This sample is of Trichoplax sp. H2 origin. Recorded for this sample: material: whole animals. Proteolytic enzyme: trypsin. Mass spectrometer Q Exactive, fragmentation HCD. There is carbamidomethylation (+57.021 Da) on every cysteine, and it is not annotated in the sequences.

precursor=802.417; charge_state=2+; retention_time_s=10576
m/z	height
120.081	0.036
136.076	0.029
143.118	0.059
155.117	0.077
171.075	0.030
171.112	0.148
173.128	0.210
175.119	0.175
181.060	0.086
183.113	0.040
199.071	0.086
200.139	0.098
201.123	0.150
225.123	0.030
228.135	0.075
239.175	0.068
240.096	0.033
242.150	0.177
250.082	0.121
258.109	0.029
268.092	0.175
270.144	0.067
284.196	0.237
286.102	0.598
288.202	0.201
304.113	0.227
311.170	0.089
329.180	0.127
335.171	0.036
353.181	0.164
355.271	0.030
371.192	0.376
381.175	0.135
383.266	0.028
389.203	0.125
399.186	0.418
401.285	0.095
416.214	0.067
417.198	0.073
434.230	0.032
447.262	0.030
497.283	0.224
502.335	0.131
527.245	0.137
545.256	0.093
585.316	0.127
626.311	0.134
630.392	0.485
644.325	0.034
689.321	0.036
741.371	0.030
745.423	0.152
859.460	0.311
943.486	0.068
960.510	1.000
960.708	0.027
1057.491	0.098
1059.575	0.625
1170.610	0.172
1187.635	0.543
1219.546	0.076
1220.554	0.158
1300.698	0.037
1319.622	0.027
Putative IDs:
#1 ESSIQVTNDGATILR - 0.99
Mods: none
Elemental formula: C66H114N20O26
Monoisotopic mass: 1602.8213 Da
Explained intensity: 72%
Bonds covered: 11 of 14
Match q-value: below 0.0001
Protein match: T-complex protein 1 subunit beta (TRIADDRAFT_61824, B3SC24)
Residues: 73-87
Measured neutral mass: 1602.819 Da
Order not shown by the fragments: E1-S3, G10-A11
Peak labels: 173.128 internal-SI-CO, 175.119 y1, 183.113 internal-SI-H2O, 199.071 b2-H2O, 200.139 internal-QV-CO, 201.123 internal-SI, 228.135 internal-QV, 242.150 internal-IQ, 286.102 b3-H2O, 288.202 y2, 304.113 b3, 311.170 internal-SIQ-H2O, 329.180 internal-SIQ, 389.203 a4, 399.186 b4-H2O, 401.285 y3, 416.214 internal-SSIQ, 417.198 b4, 502.335 y4, 527.245 b5-H2O, 545.256 b5, 585.316 y11-H2O(2+), 626.311 b6-H2O, 630.392 y6, 644.325 b6, 745.423 y7, 859.460 y8, 943.486 y9-NH3, 960.510 y9, 1059.575 y10, 1170.610 y11-NH3, 1187.635 y11